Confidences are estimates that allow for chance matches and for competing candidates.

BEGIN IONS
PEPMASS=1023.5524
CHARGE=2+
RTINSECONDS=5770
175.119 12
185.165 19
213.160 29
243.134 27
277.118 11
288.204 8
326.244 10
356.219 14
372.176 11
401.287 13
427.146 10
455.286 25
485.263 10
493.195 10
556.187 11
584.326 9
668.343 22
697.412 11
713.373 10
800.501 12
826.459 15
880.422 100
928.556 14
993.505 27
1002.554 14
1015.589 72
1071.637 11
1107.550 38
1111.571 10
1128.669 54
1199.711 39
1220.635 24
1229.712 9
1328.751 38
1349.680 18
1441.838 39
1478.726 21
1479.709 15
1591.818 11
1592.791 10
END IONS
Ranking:
1) LVIELEELNLPDSC(pam)FLK 0.70
Labelled peaks: 185.165 -> a2, 213.160 -> b2, 243.134 -> int(IE), 326.244 -> b3, 356.219 -> int(IEL), 372.176 -> int(ELE), 455.286 -> b4, 485.263 -> int(IELE), 668.343 -> y5, 697.412 -> b6, 826.459 -> b7, 880.422 -> y7, 993.505 -> y8, 1107.550 -> y9, 1220.635 -> y10, 1349.680 -> y11, 1478.726 -> y12

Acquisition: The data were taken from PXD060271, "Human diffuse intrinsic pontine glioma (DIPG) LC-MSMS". The origin of the sample is Homo sapiens. The study examines how H3.3K27M oncohistones drive CREB5/ID1 expression to sustain stem-like states in diffuse intrinsic pontine glioma (DIPG) cells, and how CREB5 works with the chromatin remodeler BRG1. This dataset is an anti-Flag immunoprecipitation mass spectrometry experiment in DIPG cells, comparing a Flag-tagged bait with an empty vector control. Digestion protease: trypsin. The mass spectrometer used was Q Exactive HF, with HCD as the fragmentation method.